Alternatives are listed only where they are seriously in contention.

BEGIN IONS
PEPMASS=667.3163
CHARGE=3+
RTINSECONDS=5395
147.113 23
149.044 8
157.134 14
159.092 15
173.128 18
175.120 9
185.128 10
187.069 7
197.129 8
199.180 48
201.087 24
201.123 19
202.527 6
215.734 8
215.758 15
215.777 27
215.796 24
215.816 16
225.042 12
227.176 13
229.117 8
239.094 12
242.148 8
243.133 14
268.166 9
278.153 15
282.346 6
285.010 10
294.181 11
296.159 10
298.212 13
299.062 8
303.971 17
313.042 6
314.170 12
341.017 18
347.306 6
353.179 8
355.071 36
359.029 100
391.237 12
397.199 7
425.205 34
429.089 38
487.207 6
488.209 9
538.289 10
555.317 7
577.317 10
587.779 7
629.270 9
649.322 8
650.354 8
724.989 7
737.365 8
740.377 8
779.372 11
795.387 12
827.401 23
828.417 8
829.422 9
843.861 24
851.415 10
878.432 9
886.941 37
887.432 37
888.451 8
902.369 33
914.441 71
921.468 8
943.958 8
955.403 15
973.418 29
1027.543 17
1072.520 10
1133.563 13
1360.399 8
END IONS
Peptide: TPVSEDSGEALSSYWLMK (prob. 98%)
Modified residues: none | Chemical formula: C88H134N20O31S | Theoretical neutral mass: 1998.9245 Da | Error: +1.3 ppm | Explained intensity: 24% | Cleavages seen: 10 of 17 | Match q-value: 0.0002 | Organism: Bos taurus | Observed mass: 1998.927 Da | Order taken from the database: T1-D6, S7-E9
Peak labels:
  147.113 y1
  159.092 W immonium
  278.153 y2
  296.159 internal EAL-H2O
  314.170 internal EAL
  391.237 y3
  577.317 y4
  629.270 b6
  740.377 y5
  827.401 y6
  902.369 b9
  914.441 y7
  955.403 b10-H2O
  973.418 b10
  1027.543 y8

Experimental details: The sample derives from Bos taurus. Recorded for this sample: material: testes parenchyma. Protein cleavage by trypsin. The spectra come from Q Exactive, and fragmentation was by HCD.